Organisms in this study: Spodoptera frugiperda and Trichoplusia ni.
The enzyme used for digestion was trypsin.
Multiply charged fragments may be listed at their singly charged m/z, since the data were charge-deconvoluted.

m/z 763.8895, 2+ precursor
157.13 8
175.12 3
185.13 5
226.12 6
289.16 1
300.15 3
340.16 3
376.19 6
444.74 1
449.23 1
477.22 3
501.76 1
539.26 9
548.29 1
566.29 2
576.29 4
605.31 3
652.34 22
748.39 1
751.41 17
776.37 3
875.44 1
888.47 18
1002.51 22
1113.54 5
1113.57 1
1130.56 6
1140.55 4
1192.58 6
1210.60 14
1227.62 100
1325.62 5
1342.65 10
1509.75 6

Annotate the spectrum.
a2 = 157.13; y1 = 175.12; b2 = 185.13; int. PQ = 226.12; y2 = 289.16; b3 = 300.15; int. PQN = 340.16; y3 = 376.19; y7^2+ = 444.74; int. PQNH = 477.22; y8^2+ = 501.76; y4 = 539.26; b10^2+ = 576.29; y10-H2O^2+ = 605.31; y5 = 652.34; y6 = 751.41; b7 = 776.37; b8 = 875.44; y7 = 888.47; y8 = 1002.51; y9-NH3 = 1113.54; y9 = 1130.56; y10-NH3 = 1210.60; y10 = 1227.62; y11-NH3 = 1325.62; y11 = 1342.65

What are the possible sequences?
1. ALDPQNHVLYSNR, probability 0.99

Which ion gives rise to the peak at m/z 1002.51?
Peak m/z 1002.51 -> y8: the last 8 residues (NHVLYSNR), charge 1+.

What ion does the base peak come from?
The ion at m/z 1227.62 is y10, corresponding to the last 10 residues (PQNHVLYSNR), charge 1+.